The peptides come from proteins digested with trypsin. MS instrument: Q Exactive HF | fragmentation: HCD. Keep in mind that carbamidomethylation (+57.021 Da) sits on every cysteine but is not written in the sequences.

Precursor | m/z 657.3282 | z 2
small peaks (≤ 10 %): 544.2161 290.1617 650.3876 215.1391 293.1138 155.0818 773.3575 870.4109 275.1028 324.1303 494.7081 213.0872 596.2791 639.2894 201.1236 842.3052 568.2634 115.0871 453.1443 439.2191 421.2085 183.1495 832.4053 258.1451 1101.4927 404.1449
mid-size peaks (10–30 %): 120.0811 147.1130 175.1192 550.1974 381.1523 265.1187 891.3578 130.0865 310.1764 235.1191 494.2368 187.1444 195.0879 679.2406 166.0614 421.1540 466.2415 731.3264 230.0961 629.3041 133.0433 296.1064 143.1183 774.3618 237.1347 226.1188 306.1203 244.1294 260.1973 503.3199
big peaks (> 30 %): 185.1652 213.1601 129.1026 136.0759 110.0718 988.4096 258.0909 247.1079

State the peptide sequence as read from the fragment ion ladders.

The precursor's neutral mass is 1312.642 Da, given m/z 657.3282 and charge 2+.

From the C-terminus, the y series, with water plus one proton (19.018) as its origin:
y1 147.1130: +128.0952 = K
y2 310.1764: +163.0634 = Y
y3 439.2191: +129.0427 = E
y4 568.2634: +129.0443 = E
y5 731.3264: +163.0630 = Y
y6 891.3578: +160.0314 = C(+57.02)
y7 988.4096: +97.0518 = P
y8 1101.4927: +113.0831 = L/I
Gap from the last y ion to MH+: 212.16 = a gap consistent with L/I + V

From these steps alone: [gap 212.16]LPCYEEYK. Read L as L or I.

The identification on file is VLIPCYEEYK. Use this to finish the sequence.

Gap 212.16 -> VL (212.152)
The peptide's calculated mass is 1312.637 Da.

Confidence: 0.99
Peak identities:
129.1026 y1-H2O
130.0865 y1-NH3
133.0433 Imm-C(cam)
136.0759 Imm-Y
147.1130 y1
185.1652 a2
213.1601 b2
310.1764 y2
421.1540 int PCY
421.2085 y3-H2O
439.2191 y3
453.1443 int CYE
494.7081 y7^2
550.1974 int PCYE
568.2634 y4
679.2406 int PCYEE
731.3264 y5
842.3052 int PCYEEY
891.3578 y6
988.4096 y7
1101.4927 y8